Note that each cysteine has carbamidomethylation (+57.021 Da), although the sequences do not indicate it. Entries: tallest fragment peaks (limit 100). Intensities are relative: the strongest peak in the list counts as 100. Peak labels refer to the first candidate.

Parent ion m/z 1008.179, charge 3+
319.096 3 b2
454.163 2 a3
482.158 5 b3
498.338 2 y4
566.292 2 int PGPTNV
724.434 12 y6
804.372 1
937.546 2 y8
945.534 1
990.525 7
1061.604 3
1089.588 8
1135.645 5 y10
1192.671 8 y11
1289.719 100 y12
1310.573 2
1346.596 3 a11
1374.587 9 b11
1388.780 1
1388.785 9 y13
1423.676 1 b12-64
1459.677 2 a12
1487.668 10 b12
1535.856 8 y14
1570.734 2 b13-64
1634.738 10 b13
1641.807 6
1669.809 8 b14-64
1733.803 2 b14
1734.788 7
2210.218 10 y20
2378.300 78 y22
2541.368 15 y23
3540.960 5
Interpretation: (+42.01)-M(+15.99)EYYPAPGRNHLFVPGPTNVPEPILR
Certainty: secure
Chemical formula: C139H208N36O38S | Monoisotopic mass: 3021.5171 Da | Matched intensity: 88% | Bonds covered: 13 of 25 | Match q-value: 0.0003 | Neutral mass: 3021.515 Da | Residues whose order the peaks leave open: M1-E2, P5-A6, P7-H11, P17-T18, N19-V20, P21-E22, P23-R26

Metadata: In terms of species, the sample is from Physcomitrium patens. Protease for the digest: trypsin. These spectra were measured on LTQ Orbitrap Velos.